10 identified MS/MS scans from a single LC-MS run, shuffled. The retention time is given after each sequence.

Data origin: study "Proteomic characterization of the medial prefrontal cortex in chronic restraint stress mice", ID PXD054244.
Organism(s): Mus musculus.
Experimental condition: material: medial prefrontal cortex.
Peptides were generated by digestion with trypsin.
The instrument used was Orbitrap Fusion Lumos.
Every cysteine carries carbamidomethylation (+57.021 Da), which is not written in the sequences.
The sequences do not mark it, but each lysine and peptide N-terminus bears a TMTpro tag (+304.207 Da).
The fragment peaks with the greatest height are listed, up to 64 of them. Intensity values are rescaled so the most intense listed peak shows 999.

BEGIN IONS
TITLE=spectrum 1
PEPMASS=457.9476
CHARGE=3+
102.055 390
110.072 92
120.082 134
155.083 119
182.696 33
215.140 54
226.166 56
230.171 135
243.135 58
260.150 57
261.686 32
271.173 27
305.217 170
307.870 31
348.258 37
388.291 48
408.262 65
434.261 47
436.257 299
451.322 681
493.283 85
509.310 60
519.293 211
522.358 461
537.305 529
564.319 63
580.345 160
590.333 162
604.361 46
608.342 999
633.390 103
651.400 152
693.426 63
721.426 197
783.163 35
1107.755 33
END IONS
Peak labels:
* 102.055 = immonium E
* 215.140 = int(LE-CO)
* 226.166 = y1++
* 243.135 = int(LE)
* 261.686 = y2++
* 305.217 = cleaved tag
* 408.262 = a1
* 436.257 = b1
* 451.322 = y1
* 509.310 = a2
* 519.293 = b2-H2O
* 522.358 = y2
* 537.305 = b2
* 580.345 = a3
* 590.333 = b3-H2O
* 608.342 = b3
* 633.390 = y3-H2O
* 651.400 = y3
* 721.426 = b4
Top hit: MTALEAK - 98%
RT (min): 34.4

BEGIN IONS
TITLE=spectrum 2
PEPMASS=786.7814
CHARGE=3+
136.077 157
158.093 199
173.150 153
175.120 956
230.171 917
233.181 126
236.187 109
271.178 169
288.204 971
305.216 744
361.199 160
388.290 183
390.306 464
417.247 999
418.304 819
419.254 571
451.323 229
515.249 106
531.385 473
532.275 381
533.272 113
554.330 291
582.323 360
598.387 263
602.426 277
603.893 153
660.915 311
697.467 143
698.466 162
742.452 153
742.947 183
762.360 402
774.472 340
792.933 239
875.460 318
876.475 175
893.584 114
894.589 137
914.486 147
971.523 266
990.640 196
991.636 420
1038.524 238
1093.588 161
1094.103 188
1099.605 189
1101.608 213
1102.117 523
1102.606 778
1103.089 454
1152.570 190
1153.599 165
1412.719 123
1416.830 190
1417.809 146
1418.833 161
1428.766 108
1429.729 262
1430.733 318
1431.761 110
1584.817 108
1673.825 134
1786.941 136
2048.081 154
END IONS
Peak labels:
* 136.077 = immonium Y
* 158.093 = y1-NH3
* 175.120 = y1
* 271.178 = y2-NH3
* 288.204 = y2
* 305.216 = cleaved tag
* 390.306 = a1
* 417.247 = y3
* 418.304 = b1
* 515.249 = y4-NH3
* 531.385 = b2
* 532.275 = y4
* 602.426 = b3
* 603.893 = b6++
* 660.915 = b7++
* 742.452 = b8++
* 762.360 = y6
* 774.472 = b5
* 792.933 = y10++
* 875.460 = y7
* 914.486 = y13++
* 1038.524 = y8
* 1152.570 = y9
Top hit: ILAGDKNYITEDELR - 99%
RT (min): 41.1

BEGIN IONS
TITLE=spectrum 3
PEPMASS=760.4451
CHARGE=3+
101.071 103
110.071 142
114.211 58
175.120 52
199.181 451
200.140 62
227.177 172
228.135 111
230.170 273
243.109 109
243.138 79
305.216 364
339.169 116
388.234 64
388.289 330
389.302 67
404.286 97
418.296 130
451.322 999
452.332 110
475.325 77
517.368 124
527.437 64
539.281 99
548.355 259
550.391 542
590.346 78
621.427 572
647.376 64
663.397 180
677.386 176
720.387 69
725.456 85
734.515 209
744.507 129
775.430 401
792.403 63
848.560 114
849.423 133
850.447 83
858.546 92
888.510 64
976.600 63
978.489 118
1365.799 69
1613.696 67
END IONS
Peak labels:
* 101.071 = immonium Q
* 305.216 = cleaved tag
* 418.296 = b1
* 451.322 = y1
* 550.391 = y2
* 621.427 = y3
* 734.515 = y4
* 848.560 = y5
* 976.600 = y6
Top hit: LLEDRSGEVQNLAVK - 99%
RT (min): 34.0

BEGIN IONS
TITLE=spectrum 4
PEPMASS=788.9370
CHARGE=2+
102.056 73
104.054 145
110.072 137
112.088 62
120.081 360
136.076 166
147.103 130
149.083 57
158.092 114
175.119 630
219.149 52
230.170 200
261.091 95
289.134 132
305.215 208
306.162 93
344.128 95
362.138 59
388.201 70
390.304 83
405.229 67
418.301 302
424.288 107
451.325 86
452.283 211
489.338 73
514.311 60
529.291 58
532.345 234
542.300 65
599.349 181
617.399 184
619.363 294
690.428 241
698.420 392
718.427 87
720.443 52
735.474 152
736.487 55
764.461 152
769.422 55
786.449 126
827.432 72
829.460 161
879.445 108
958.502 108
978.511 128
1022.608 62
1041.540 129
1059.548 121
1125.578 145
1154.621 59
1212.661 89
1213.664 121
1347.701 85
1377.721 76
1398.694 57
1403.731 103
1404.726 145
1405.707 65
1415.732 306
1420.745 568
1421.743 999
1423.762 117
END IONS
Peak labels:
* 102.056 = immonium E
* 104.054 = immonium M
* 112.088 = immonium R-NH3
* 120.081 = immonium F
* 158.092 = y1-NH3
* 175.119 = y1
* 289.134 = y2-NH3
* 305.215 = cleaved tag
* 306.162 = y2
* 344.128 = int(MET-H2O)
* 362.138 = int(MET)
* 388.201 = y3-NH3
* 405.229 = y3
* 424.288 = a1
* 452.283 = b1
* 599.349 = b2
* 619.363 = y5
* 698.420 = b3
* 829.460 = b4
* 879.445 = y7
* 958.502 = b5
* 978.511 = y8
* 1041.540 = b6-H2O
* 1059.548 = b6
* 1125.578 = y9
* 1154.621 = b7-H2O
Top hit: FFVMETIVMR - 99%
RT (min): 58.3

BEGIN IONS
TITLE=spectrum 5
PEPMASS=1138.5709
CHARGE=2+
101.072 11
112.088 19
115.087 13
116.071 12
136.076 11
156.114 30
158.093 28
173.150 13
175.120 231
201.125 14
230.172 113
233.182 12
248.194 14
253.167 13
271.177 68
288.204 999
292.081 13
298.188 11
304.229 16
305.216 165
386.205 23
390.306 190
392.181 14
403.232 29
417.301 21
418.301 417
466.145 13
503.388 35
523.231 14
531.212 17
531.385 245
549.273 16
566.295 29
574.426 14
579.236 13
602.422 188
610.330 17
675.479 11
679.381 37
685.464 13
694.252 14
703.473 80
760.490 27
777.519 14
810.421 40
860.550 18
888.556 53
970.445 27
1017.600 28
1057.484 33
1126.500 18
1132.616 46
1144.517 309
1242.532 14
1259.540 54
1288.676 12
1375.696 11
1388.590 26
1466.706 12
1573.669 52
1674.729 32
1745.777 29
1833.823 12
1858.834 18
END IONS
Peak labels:
* 101.072 = immonium Q
* 112.088 = immonium R-NH3
* 136.076 = immonium Y
* 158.093 = y1-NH3
* 175.120 = y1
* 271.177 = y2-NH3
* 288.204 = y2
* 292.081 = int(CM)
* 305.216 = cleaved tag
* 386.205 = y3-NH3
* 390.306 = a1
* 392.181 = int(LYD)
* 403.232 = y3
* 418.301 = b1
* 466.145 = int(SSCM)
* 503.388 = a2
* 531.385 = b2
* 549.273 = y4-NH3
* 566.295 = y4
* 574.426 = a3
* 602.422 = b3
* 675.479 = a4
* 679.381 = y5
* 685.464 = b4-H2O
* 703.473 = b4
* 760.490 = b5
* 810.421 = y6
* 888.556 = b6
* 970.445 = y7
* 1017.600 = b7
* 1057.484 = y8
* 1126.500 = y9-H2O
* 1132.616 = b8
* 1144.517 = y9
* 1242.532 = y10-NH3
* 1259.540 = y10
* 1288.676 = b10-H2O
* 1388.590 = y11
* 1466.706 = b11
* 1573.669 = y13
* 1674.729 = y14
* 1858.834 = y16
Top hit: LLATGQEDSSCMLYDIR - 99%
RT (min): 49.0

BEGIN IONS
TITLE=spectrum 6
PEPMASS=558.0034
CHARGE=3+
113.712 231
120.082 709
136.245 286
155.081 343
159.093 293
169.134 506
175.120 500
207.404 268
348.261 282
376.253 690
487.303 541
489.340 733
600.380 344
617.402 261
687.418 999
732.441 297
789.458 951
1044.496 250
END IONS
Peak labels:
* 155.081 = int(GP)
* 159.093 = immonium W
* 175.120 = y1
* 348.261 = a1
* 376.253 = b1
* 487.303 = y5
* 489.340 = b2
* 600.380 = y6
* 687.418 = y7
* 732.441 = b4
* 789.458 = b5
Top hit: ALWGGPVSLGAIAR - 99%
RT (min): 51.2

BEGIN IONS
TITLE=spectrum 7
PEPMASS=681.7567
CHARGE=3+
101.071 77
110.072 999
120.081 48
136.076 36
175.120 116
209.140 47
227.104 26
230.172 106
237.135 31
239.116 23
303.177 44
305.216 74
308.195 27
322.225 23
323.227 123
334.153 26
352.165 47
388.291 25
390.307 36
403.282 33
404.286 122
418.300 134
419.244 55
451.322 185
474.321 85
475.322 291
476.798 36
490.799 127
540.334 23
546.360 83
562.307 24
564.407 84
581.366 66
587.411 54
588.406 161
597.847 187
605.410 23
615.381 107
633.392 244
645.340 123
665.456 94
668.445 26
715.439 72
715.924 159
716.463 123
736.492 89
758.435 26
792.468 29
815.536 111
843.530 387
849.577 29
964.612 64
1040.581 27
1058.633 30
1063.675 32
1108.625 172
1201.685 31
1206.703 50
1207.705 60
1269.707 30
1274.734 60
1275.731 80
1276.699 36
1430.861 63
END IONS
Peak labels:
* 110.072 = immonium H
* 209.140 = int(HV-CO)
* 237.135 = int(HV)
* 305.216 = cleaved tag
* 352.165 = int(HVD)
* 390.307 = a1
* 418.300 = b1
* 451.322 = y1
* 475.322 = b2
* 490.799 = b7++
* 540.334 = b8++
* 546.360 = b3
* 564.407 = y2
* 597.847 = b9++
* 615.381 = b4-H2O
* 633.392 = b4
* 665.456 = y3
* 736.492 = y4
* 815.536 = a6
* 843.530 = b6
* 849.577 = y5
* 964.612 = y6
* 1063.675 = y7
Top hit: LGASPLHVDLATLK - 99%
RT (min): 45.6

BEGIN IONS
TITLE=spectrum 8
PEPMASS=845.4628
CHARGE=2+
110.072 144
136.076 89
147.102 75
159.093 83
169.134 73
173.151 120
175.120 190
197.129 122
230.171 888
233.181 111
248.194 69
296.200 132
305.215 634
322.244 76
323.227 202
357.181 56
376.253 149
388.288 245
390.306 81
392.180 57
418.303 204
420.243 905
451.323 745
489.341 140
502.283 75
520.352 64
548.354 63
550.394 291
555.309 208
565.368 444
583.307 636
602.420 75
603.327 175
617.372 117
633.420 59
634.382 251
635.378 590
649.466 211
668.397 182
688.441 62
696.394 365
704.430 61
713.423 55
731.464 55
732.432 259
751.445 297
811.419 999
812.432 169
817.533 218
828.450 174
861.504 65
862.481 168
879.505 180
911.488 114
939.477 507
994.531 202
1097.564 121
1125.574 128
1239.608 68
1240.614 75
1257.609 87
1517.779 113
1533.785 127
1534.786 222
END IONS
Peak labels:
* 136.076 = immonium Y
* 159.093 = immonium W
* 305.215 = cleaved tag
* 357.181 = int(IDQ)
* 420.243 = b1
* 451.323 = y1
* 555.309 = a2
* 565.368 = y2
* 583.307 = b2
* 668.397 = a3
* 696.394 = b3
* 751.445 = y3
* 811.419 = b4
* 862.481 = y4-NH3
* 879.505 = y4
* 911.488 = a5
* 939.477 = b5
* 994.531 = y5
* 1239.608 = b7
* 1240.614 = b7 isotope
Top hit: DYIDQWNK - 99%
RT (min): 40.0

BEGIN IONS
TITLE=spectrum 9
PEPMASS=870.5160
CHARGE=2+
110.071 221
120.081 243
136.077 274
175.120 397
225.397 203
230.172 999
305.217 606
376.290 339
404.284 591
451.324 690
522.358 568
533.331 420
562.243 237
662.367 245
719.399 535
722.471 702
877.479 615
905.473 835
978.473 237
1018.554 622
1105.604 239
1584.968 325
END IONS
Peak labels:
* 305.217 = cleaved tag
* 376.290 = a1
* 404.284 = b1
* 451.324 = y1
* 522.358 = y2
* 533.331 = b2
* 662.367 = b3
* 719.399 = b4
* 722.471 = y4
* 877.479 = a5
* 905.473 = b5
* 1018.554 = b6
* 1105.604 = b7
Top hit: VEEGWLSLAK - 99%
RT (min): 50.6

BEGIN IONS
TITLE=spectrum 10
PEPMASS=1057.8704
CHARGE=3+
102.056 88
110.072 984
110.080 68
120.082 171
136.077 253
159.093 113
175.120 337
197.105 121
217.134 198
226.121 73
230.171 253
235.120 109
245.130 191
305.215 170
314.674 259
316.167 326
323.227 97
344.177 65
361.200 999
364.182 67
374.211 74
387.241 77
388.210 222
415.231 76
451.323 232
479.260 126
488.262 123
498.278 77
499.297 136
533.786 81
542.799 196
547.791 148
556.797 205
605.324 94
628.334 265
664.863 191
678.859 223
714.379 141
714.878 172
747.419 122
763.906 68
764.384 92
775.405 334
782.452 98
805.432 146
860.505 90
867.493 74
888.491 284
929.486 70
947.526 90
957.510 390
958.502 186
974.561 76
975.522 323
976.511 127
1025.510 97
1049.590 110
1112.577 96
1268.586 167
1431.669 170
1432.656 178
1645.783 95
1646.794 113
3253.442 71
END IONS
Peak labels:
* 102.056 = immonium E
* 110.072 = immonium H
* 120.082 = immonium F
* 136.077 = immonium Y
* 159.093 = immonium W
* 175.120 = y1
* 217.134 = int(PF-CO)
* 235.120 = int(HP)
* 245.130 = int(PF)
* 305.215 = cleaved tag
* 314.674 = b3++
* 316.167 = int(PFA)
* 344.177 = y2-NH3
* 361.200 = y2
* 388.210 = b4++
* 479.260 = b6-H2O++
* 488.262 = b6++
* 499.297 = b2
* 547.791 = b7-H2O++
* 556.797 = b7++
* 605.324 = b8++
* 628.334 = b3
* 678.859 = b9++
* 714.379 = b10++
* 714.878 = b10++ isotope
* 747.419 = a4
* 763.906 = b11++
* 775.405 = b4
* 805.432 = b12-H2O++
* 860.505 = a5
* 888.491 = b5
* 947.526 = a6
* 957.510 = b6-H2O
* 975.522 = b6
* 1112.577 = b7
* 1268.586 = y10
* 1645.783 = y13
* 1646.794 = y13 isotope
Top hit: GHEFLSHPFAVTLYGGEVYWTDWR - 90%
RT (min): 54.3